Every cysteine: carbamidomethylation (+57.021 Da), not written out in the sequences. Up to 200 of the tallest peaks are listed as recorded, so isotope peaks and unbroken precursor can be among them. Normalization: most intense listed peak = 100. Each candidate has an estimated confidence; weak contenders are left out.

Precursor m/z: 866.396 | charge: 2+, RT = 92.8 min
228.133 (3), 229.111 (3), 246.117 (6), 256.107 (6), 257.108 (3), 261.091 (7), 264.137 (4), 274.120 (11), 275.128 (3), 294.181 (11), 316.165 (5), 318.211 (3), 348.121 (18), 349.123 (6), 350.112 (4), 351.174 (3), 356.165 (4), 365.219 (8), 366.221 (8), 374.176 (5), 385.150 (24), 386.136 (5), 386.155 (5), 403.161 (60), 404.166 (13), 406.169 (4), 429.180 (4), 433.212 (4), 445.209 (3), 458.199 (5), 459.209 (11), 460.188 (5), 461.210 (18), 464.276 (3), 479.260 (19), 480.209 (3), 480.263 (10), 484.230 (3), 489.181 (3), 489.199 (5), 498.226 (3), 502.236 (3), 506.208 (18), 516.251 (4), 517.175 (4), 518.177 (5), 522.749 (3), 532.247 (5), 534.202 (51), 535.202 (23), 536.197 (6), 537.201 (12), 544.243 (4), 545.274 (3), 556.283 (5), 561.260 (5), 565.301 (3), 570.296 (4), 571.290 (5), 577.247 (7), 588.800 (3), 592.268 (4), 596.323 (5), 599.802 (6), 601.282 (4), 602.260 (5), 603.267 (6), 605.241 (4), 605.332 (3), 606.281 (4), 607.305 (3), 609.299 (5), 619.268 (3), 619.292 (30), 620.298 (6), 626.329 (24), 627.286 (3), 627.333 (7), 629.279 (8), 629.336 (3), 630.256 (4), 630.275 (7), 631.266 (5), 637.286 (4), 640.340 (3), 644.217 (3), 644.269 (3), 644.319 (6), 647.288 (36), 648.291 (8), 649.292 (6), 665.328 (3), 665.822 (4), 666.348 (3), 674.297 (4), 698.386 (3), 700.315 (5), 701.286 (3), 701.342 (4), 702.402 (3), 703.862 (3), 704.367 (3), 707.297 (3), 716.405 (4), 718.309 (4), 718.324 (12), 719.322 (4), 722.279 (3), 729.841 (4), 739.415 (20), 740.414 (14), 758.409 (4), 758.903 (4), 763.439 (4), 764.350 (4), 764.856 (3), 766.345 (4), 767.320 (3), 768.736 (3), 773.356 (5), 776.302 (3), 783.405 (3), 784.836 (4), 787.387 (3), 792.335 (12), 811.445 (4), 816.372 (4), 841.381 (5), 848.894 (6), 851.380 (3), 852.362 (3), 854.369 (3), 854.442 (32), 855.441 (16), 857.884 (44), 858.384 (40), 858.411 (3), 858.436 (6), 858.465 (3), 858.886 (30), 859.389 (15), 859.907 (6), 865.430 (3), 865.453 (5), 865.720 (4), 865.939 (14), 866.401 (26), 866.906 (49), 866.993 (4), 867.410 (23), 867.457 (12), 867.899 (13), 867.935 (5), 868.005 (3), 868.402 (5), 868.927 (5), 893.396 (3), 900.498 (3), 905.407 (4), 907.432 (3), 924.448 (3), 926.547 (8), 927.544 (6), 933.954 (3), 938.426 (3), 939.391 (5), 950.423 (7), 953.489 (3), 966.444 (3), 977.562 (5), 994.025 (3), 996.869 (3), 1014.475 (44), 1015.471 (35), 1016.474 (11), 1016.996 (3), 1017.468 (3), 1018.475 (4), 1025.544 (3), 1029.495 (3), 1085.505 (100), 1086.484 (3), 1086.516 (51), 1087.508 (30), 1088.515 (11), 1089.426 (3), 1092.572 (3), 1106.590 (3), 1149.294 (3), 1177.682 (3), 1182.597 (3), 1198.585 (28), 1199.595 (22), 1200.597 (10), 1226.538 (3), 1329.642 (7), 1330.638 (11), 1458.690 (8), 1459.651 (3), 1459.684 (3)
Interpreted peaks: [(256.11, "b2-H2O"), (261.09, "internal EM"), (274.12, "b2"), (294.18, "y2"), (348.12, "internal SEM"), (349.12, "internal SEM isotope"), (356.17, "internal EMI-H2O"), (365.22, "y3"), (374.18, "internal EMI"), (385.15, "b3-H2O"), (386.16, "b3-H2O isotope"), (403.16, "b3"), (404.17, "b3 isotope"), (445.21, "internal EMIA"), (460.19, "internal IACD"), (461.21, "internal SEMI"), (479.26, "y4"), (480.26, "y4 isotope"), (506.21, "a4"), (534.20, "b4"), (535.20, "b4 isotope"), (599.80, "y10²⁺"), (609.30, "y5-NH3"), (619.29, "a5"), (620.30, "a5 isotope"), (626.33, "y5"), (627.33, "y5 isotope"), (629.28, "b5-H2O"), (647.29, "b5"), (648.29, "b5 isotope"), (649.29, "b5 2nd isotope"), (665.33, "y11²⁺"), (700.32, "b6-H2O"), (718.32, "b6"), (719.32, "b6 isotope"), (729.84, "y12²⁺"), (739.42, "y6"), (740.41, "y6 isotope"), (764.35, "y13-H2O²⁺"), (764.86, "y13-H2O²⁺ isotope"), (773.36, "y13²⁺"), (854.44, "y7"), (855.44, "y7 isotope"), (857.88, "parent-NH3²⁺"), (858.38, "parent-NH3²⁺ isotope"), (866.40, "parent²⁺"), (866.91, "parent²⁺ isotope"), (867.41, "parent²⁺ 2nd isotope"), (1014.48, "y8"), (1015.47, "y8 isotope"), (1016.47, "y8 2nd isotope"), (1085.51, "y9"), (1086.52, "y9 isotope"), (1198.59, "y10"), (1199.60, "y10 isotope"), (1200.60, "y10 2nd isotope"), (1329.64, "y11"), (1330.64, "y11 isotope"), (1458.69, "y12"), (1459.68, "y12 isotope")]
Peptide matches:
* WSEMIACDLFNAFK: very strong
PTMs: only the fixed ones; Theoretical neutral mass: 1730.7796 Da; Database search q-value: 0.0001

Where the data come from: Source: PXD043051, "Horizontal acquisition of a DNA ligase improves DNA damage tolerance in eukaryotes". Sample from Adineta vaga. Sample details: material: whole animal soluble protein extract. The sample was digested using trypsin. What were the spectra measured on? timsTOF Pro.